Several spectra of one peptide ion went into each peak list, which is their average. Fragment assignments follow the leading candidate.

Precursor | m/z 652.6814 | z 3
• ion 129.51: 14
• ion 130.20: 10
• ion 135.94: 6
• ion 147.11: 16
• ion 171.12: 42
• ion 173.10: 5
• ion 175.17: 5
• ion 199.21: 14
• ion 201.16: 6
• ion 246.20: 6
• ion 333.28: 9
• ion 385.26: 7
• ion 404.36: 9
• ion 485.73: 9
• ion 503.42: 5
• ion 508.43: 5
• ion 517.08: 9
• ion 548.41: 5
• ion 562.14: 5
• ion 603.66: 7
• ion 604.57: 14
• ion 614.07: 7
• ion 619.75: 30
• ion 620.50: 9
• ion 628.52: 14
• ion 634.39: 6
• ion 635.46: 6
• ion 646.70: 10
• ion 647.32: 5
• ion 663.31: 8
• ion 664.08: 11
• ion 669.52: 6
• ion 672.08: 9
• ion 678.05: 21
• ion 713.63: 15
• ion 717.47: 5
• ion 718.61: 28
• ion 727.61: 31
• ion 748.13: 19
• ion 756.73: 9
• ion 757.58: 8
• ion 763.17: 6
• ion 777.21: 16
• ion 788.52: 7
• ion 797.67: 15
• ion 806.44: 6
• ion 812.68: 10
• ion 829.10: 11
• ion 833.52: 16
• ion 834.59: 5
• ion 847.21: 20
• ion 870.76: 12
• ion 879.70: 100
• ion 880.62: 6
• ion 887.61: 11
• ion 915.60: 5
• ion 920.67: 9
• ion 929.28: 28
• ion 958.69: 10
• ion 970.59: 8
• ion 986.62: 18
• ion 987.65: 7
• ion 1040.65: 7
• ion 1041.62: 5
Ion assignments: {"y1+ +K": 147.11, "y2+ +V": 246.20, "y3+ +S": 333.28, "y4+ +A": 404.36, "y5+ +V": 503.42, "y8+ +DSQ": 833.52, "y9+ +H": 970.59, "y13++": 669.52, "y15++ +YR": 829.10, "y16++ +T": 879.70, "y17++ +V": 929.28, "b2+ +VV": 199.21, "b8+": 915.60, "b9+ +A": 986.62, "b12++ +HDS": 663.31, "b13++ +Q": 727.61, "b14++ +V": 777.21, "b15++ +A": 812.68, "y1-NH3+": 130.20, "b16-H2O++": 847.21, "a2+": 171.12, "a8+": 887.61, "b11++ or y17+++": 619.75, "y7+ or b13-H2O++": 718.61, "precursor-H2O+++": 646.70, "y8+ 13C": 834.59, "b9+ 13C": 987.65}
Best candidate: VVTYRPQAAHDSQVASVK [secure, 99%]
Chemical formula: C85H138N26O27
Calculated mass: 1955.0225 Da
Bonds covered: 13 of 17
Order not shown by the fragments: Y4-R5, P6-A8, D11-S12

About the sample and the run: Material from Zea mays was analysed. Spectra were acquired by HCD fragmentation. Fragment m/z values are accurate only to about 0.5.